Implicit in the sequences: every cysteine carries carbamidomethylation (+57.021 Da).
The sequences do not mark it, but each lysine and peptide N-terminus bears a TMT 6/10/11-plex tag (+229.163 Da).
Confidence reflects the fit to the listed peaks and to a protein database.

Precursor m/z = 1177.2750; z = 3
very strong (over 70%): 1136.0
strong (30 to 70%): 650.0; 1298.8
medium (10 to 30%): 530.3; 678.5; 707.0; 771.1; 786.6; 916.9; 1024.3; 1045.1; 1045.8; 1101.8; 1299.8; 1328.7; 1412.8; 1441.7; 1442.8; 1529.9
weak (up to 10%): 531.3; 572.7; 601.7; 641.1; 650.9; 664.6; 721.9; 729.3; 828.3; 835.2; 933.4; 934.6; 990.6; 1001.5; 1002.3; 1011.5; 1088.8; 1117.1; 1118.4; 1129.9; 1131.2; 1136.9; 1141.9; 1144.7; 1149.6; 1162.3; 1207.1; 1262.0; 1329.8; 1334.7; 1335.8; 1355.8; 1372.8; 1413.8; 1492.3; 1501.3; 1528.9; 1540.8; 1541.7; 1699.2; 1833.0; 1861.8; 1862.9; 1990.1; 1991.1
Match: unidentified
Measured neutral mass: 3528.803 Da

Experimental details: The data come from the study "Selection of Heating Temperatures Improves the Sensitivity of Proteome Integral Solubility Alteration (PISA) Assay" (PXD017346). The specimen is from Homo sapiens. Lysates reduced (TCEP), alkylated (iodoacetamide), SP3 on-bead Lys-C/trypsin digestion, TMT labelling, pooling, high-pH reversed-phase fractionation into 24 fractions; LC-MS/MS with FAIMS on Orbitrap Fusion. Sample details: material: cell line lysate. Digestion enzyme: trypsin. These are CID spectra acquired on Orbitrap Fusion. Fragments were measured at unit resolution, so match them within 0.5 m/z.